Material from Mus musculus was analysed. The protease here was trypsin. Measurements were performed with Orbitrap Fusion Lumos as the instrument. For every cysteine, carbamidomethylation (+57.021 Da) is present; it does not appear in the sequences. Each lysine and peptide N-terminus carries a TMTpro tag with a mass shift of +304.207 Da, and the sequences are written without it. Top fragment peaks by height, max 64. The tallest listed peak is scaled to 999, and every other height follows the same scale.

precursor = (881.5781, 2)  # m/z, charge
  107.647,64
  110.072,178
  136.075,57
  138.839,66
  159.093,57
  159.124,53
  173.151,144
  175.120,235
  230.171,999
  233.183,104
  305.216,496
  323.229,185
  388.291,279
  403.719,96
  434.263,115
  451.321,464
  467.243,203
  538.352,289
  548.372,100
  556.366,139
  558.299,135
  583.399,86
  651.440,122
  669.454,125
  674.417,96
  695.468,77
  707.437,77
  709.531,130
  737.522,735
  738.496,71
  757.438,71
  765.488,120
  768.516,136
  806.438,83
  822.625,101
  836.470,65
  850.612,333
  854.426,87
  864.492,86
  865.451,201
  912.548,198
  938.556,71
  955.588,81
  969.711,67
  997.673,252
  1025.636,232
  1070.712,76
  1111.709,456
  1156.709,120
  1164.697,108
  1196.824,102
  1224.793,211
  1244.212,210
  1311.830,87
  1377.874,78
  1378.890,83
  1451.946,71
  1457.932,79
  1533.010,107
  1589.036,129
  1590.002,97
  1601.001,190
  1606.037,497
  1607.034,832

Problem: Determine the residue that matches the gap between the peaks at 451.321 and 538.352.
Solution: The spacing comes out at 87.031. That corresponds to serine (S), residue mass 87.032.

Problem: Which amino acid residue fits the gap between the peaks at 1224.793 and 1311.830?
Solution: It works out to 87.037, which fits serine (S) (residue mass 87.032).

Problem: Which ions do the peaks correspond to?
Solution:
  305.216 tag ion
  451.321 y1
  538.352 y2
  556.366 b4++
  651.440 y3
  709.531 a1
  737.522 b1
  765.488 y4
  850.612 b2
  912.548 y5
  997.673 b3
  1025.636 y6
  1111.709 b4
  1224.793 b5
  1311.830 b6

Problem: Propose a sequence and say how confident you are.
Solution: KLFNLSK, 0.99

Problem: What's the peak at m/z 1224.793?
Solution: m/z 1224.793 is labelled b5, which refers to the first 5 residues (KLFNL), charge 1+.

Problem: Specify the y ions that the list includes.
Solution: y1, y2, y3, y4, y5 and y6.

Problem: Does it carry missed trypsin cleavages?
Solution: Yes, 1: after K1.